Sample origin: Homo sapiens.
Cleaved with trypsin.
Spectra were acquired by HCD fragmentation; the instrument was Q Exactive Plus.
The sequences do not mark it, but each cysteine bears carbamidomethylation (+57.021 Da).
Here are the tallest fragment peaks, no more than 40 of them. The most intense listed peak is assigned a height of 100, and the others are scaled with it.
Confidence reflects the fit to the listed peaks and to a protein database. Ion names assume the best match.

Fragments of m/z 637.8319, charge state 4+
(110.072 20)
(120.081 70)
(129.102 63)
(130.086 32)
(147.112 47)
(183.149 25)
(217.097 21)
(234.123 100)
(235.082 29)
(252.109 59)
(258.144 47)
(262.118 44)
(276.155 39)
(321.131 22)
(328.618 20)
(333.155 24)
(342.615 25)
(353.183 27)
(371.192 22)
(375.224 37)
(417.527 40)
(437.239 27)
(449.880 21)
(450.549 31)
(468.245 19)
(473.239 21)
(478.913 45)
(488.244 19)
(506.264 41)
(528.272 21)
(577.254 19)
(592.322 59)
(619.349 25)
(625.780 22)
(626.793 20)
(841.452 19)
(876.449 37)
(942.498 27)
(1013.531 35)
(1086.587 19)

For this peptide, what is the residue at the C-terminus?
Lysine (K).

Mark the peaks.
147.11: y_1, 276.16: y_2, 375.22: y_3, 506.26: y_4, 619.35: y_5, 876.45: y_7, 1086.59: y_9, 592.32: y_10 2+, 252.11: b_2, 342.62: b_5 2+, 626.79: b_10 2+, 488.24: b_12 3+, 129.10: y_1-H2O, 130.09: y_1-NH3, 258.14: y_2-H2O, 235.08: b_2-NH3, 321.13: b_3-H3PO4, 528.27: b_9-H3PO4 2+, 353.18: int(LEQ-H2O), 371.19: int(LEQ), 437.24: int(PPLE), 468.25: int(PLEQ), 473.24: int(LMVE), 110.07: immonium H

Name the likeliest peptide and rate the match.
1) NHS(ph)QHILKDVIPPLEQLMVEK 0.99

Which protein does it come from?
Rho GTPase-activating protein 15 (ARHGAP15, Q53QZ3), residues 62 to 82.

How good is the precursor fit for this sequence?
Theoretical m/z 637.8303; mass error +2.5 ppm.

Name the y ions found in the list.
y1, y2, y3, y4, y5, y7, y9 and y10.